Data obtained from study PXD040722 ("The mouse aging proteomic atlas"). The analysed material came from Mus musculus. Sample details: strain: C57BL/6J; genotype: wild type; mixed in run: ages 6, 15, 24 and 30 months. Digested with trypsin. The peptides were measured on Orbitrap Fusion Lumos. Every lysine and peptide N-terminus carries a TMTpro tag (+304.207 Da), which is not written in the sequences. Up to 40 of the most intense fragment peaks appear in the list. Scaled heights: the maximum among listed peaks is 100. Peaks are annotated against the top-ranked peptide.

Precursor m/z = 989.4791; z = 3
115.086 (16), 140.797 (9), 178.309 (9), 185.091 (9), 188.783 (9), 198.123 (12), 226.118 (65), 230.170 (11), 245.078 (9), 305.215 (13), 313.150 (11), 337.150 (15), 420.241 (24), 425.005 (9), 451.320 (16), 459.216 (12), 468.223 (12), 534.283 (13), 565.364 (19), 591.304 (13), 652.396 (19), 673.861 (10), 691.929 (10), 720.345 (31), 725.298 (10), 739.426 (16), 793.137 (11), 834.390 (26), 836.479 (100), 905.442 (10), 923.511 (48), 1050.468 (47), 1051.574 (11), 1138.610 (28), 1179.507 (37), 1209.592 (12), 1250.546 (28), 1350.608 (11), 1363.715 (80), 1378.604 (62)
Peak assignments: 451.320 y1 +K, 565.364 y2 +N, 652.396 y3 +S, 739.426 y4 +S, 836.479 y5 +P, 923.511 y6 +S, 1051.574 y7 +Q, 1138.610 y8 +S, 1363.715 y10 +PQ, 420.241 b1 +D, 534.283 b3 +GG, 591.304 b4 +G, 720.345 b5 +E, 834.390 b6 +N, 1050.468 b8 +TD, 1179.507 b9 +E, 1250.546 b10 +A, 1378.604 b11 +Q, 1350.608 a11, 185.091 internal SP, 198.123 internal QP-CO, 226.118 internal QP, 245.078 internal DE, 313.150 internal PQS, 305.215 intact tag
Matches:
  DGGGENTDEAQPQPQSQSPSSNK | 99%
Modified residues: only the fixed ones | Formula: C108[13C]14H194N32[15N]4O49 | Calculated monoisotopic mass: 2965.4146 Da | Intensity explained: 82% | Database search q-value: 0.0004 | From protein: Serine/threonine-protein phosphatase 2A 56 kDa regulatory subunit (Ppp2r5d, Q7TNL5) | Protein positions: 28-50 | Species: Mus musculus | Precursor neutral mass: 2965.415 Da